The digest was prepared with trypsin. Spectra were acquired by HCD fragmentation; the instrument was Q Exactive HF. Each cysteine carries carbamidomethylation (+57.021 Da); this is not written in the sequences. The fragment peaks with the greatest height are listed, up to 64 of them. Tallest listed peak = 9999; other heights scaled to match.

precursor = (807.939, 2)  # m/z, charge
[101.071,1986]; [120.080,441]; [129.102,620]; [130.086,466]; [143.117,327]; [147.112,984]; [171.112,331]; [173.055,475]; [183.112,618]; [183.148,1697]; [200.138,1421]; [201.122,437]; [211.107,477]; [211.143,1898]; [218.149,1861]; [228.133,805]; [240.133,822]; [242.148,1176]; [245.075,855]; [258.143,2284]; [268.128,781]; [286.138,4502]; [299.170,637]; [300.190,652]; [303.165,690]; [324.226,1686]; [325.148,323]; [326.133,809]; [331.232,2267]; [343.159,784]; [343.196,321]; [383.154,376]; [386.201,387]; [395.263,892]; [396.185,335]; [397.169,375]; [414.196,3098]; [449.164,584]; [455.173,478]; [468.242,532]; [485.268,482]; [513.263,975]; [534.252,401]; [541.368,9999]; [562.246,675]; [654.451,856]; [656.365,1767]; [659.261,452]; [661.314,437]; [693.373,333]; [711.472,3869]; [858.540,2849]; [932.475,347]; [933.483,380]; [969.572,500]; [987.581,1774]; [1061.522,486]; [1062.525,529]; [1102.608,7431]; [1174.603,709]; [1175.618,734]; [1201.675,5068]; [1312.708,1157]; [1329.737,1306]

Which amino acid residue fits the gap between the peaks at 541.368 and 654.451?
The peaks are 113.083 apart, matching leucine or isoleucine (L/I) with residue mass 113.084.

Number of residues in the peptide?
The peptide has 15 residues.

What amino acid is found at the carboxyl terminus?
K (lysine).

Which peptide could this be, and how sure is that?
- DGIQVDEFGLPILAK - 99%

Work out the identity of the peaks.
  541.368 y5
  1102.608 y10
  1201.675 y11
  286.138 b3
  711.472 y7
  414.196 b4
  858.540 y8
  258.143 a3
  331.232 y3
  101.071 imm. Q
  211.143 int LP
  218.149 y2
  987.581 y9
  656.365 y12-H2O^2
  183.148 int LP-CO
  324.226 int LPI
  200.138 y2-H2O
  1329.737 y12
  242.148 int IQ
  1312.708 y12-NH3
  147.112 y1
  513.263 b5
  395.263 int PILA
  654.451 y6
  245.075 int DE
  228.133 int QV
  343.159 int QVD
  268.128 b3-H2O
  299.170 int GIQ
  129.102 y1-H2O
  449.164 int DEFG
  969.572 y9-H2O
  485.268 a5
  173.055 b2
  130.086 y1-NH3
  120.080 imm. F
  201.122 y2-NH3
  386.201 a4
  397.169 b4-NH3
  396.185 b4-H2O
  171.112 int GI
  143.117 int GI-CO

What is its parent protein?
Charged multivesicular body protein 5 (LOC116302441, A0A6P8ILD7, Actinia tenebrosa), residues 209 to 223.